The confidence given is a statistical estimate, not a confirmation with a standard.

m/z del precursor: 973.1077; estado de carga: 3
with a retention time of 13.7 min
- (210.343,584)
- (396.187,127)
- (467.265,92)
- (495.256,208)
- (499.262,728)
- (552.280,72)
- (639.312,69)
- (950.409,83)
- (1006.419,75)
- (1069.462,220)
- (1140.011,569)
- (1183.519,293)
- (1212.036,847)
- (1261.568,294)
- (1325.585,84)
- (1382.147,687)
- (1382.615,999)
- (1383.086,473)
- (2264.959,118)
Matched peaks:
499.262	y5
1069.462	y11
1140.011	y24²⁺
1183.519	y25²⁺
1212.036	y26²⁺
1261.568	y27²⁺
1325.585	y29²⁺
396.187	b5
495.256	b6
552.280	b7
639.312	b8
467.265	a6
Peptide: GPP(+15.99)GAVGSP(+15.99)GVNGAP(+15.99)GEAGRDGNP(+15.99)GNDGPP(+15.99)GR
Assignment confidence: 35%
Precursor neutral mass: 2916.301 Da

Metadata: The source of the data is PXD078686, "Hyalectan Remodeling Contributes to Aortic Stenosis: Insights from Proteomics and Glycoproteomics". Derived from Homo sapiens. The proteins had been digested by trypsin. How were the spectra acquired? On Q Exactive HF, using HCD.